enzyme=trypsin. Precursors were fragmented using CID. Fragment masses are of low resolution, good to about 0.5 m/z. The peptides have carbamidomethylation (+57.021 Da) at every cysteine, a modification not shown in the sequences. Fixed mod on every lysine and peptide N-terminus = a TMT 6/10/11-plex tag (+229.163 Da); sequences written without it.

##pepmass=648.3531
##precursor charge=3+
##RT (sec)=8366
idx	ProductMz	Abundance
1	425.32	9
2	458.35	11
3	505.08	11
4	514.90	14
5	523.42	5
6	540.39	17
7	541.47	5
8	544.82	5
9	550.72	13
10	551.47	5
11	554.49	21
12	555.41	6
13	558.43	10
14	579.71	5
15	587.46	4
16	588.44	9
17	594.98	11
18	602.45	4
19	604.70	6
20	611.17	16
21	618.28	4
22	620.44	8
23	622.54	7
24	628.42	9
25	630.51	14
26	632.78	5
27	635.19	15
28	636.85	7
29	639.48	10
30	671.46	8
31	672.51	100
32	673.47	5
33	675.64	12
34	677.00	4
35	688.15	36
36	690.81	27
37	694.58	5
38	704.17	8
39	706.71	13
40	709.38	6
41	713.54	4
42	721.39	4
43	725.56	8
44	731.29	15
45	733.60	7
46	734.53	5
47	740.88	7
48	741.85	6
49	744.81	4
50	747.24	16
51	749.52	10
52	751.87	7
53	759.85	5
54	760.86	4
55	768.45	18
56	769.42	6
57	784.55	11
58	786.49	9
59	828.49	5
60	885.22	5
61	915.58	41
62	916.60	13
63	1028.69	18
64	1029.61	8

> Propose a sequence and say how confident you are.
QSLLDELFEVDHIR
ID confidence: 0.99
Could also be: -

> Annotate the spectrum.
425.32: y3 | 540.39: y4 | 639.48: y5 | 768.45: y6 | 458.35: y7^2 | 558.43: b3 | 671.46: b4 | 786.49: b5 | 588.44: b8^2 | 828.49: b12^2 | 885.22: b13^2 | 784.55: y13-H2O^2 | 514.90: y8^2 or b7^2 | 915.58: y7 or b6 | 1028.69: y8 or b7 | 769.42: y6 M+1

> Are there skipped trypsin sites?
No site was missed.

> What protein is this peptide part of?
Sterol O-acyltransferase 1 (Soat1, Q61263), residues 116 to 129.

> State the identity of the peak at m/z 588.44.
m/z 588.44 = b8^2; the first 8 residues (QSLLDELF), charge 2+.